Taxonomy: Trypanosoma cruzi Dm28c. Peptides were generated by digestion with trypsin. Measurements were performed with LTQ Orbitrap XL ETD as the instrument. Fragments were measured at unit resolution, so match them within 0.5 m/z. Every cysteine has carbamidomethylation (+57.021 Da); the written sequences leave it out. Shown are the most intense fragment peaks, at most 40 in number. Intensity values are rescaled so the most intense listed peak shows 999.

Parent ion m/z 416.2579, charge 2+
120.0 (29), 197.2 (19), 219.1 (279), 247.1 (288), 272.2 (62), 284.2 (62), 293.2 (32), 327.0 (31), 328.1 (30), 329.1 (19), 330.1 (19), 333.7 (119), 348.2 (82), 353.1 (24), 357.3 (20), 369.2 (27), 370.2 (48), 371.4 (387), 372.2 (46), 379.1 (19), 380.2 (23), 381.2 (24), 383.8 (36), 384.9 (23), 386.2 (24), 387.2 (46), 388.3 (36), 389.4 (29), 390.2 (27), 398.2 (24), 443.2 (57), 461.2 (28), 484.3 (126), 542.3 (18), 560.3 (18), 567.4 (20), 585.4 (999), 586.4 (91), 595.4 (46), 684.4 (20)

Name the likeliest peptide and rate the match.
FVTIVPR, 99%

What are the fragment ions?
219.1: a(2); 247.1: b(2); 272.2: y(2); 293.2: y(5) 2+; 333.7: y(6)-H2O 2+; 348.2: b(3); 371.4: y(3); 372.2: y(3) iso1; 443.2: b(4)-H2O; 461.2: b(4); 484.3: y(4); 542.3: b(5)-H2O; 560.3: b(5); 567.4: y(5)-H2O; 585.4: y(5); 586.4: y(5) iso1

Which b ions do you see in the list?
b2, b3, b4 and b5.

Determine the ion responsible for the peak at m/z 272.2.
m/z 272.2 = y(2); the last 2 residues (PR), charge 1+.

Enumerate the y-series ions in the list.
y2, y3, y4 and y5.